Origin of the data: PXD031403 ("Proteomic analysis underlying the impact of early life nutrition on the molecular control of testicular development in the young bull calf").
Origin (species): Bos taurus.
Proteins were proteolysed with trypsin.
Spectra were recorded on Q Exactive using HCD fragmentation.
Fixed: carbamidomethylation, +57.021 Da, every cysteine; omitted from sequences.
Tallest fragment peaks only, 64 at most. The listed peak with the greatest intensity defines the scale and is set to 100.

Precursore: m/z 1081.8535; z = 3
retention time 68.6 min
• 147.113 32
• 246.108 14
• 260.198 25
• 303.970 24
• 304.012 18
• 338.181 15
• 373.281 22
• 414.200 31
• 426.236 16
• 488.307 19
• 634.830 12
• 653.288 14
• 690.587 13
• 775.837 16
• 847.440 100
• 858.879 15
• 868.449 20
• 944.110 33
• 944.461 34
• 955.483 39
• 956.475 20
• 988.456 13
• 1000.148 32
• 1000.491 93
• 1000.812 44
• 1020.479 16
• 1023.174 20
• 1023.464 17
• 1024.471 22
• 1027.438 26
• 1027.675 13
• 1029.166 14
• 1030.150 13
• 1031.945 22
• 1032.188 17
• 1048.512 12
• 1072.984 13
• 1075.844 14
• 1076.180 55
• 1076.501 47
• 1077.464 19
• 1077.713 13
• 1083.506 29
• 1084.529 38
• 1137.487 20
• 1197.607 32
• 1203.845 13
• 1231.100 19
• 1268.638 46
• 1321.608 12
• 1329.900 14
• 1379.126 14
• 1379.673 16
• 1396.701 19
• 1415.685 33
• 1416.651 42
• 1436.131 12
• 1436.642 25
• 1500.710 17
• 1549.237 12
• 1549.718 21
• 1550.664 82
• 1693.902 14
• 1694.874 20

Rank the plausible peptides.
TGSPAPSADHVQEASDPSLQALESHQDDILK
Reliability: 99%

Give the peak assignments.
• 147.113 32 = y1
• 246.108 14 = b3
• 260.198 25 = y2
• 303.970 24 = ?
• 304.012 18 = ?
• 338.181 15 = ?
• 373.281 22 = y3
• 414.200 31 = b5
• 426.236 16 = internal PSLQ
• 488.307 19 = y4
• 634.830 12 = y11(2+)
• 653.288 14 = ?
• 690.587 13 = ?
• 775.837 16 = b16(2+)
• 847.440 100 = y15(2+)
• 858.879 15 = b18-18(2+)
• 868.449 20 = y7
• 944.110 33 = ?
• 944.461 34 = ?
• 955.483 39 = y8
• 956.475 20 = ?
• 988.456 13 = b20(2+)
• 1000.148 32 = y28(3+)
• 1000.491 93 = y28(3+) iso1
• 1000.812 44 = ?
• 1020.479 16 = b11
• 1023.174 20 = ?
• 1023.464 17 = ?
• 1024.471 22 = ?
• 1027.438 26 = ?
• 1027.675 13 = ?
• 1029.166 14 = y29(3+)
• 1030.150 13 = ?
• 1031.945 22 = ?
• 1032.188 17 = ?
• 1048.512 12 = y19(2+)
• 1072.984 13 = ?
• 1075.844 14 = parent-18(3+)
• 1076.180 55 = parent-17(3+)
• 1076.501 47 = ?
• 1077.464 19 = ?
• 1077.713 13 = ?
• 1083.506 29 = ?
• 1084.529 38 = y9
• 1137.487 20 = ?
• 1197.607 32 = y10
• 1203.845 13 = ?
• 1231.100 19 = ?
• 1268.638 46 = y11
• 1321.608 12 = ?
• 1329.900 14 = ?
• 1379.126 14 = ?
• 1379.673 16 = y12-17
• 1396.701 19 = y12
• 1415.685 33 = y26(2+)
• 1416.651 42 = ?
• 1436.131 12 = b28(2+)
• 1436.642 25 = b28(2+) iso1
• 1500.710 17 = ?
• 1549.237 12 = b30(2+)
• 1549.718 21 = ?
• 1550.664 82 = b16
• 1693.902 14 = y15
• 1694.874 20 = ?